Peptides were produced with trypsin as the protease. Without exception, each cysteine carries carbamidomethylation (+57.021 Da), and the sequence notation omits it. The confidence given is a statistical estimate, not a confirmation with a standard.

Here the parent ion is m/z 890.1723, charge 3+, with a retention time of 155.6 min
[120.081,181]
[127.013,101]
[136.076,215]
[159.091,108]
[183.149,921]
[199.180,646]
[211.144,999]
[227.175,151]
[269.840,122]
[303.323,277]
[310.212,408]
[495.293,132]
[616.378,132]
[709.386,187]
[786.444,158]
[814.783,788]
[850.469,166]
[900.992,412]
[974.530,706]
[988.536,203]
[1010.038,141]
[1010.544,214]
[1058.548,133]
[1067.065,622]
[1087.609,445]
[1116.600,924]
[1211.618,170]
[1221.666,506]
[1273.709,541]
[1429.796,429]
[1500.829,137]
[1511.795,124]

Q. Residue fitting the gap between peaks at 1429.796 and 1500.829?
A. Observed 71.033, residue mass 71.037, matched to alanine (A).

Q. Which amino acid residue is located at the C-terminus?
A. R, arginine.

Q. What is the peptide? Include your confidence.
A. {"LLPIVNAFTQAAGVSVVEKDISLAGR": "almost certain"}

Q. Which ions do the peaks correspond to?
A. y6 616.378 | y9 988.536 | y10 1087.609 | y12 1273.709 | y14 1429.796 | y15 1500.829 | y16 2+ 786.444 | y17 2+ 850.469 | y18 2+ 900.992 | y19 2+ 974.530 | y20 2+ 1010.038 | y21 2+ 1067.065 | y22 2+ 1116.600 | y24 2+ 1221.666 | y24 3+ 814.783 | b2 227.175 | y21-NH3 2+ 1058.548 | a2 199.180 | LP-CO internal 183.149 | LP internal 211.144 | PIV internal 310.212 | PIVNA internal 495.293 | immonium F 120.081 | y20 2+ 13C 1010.544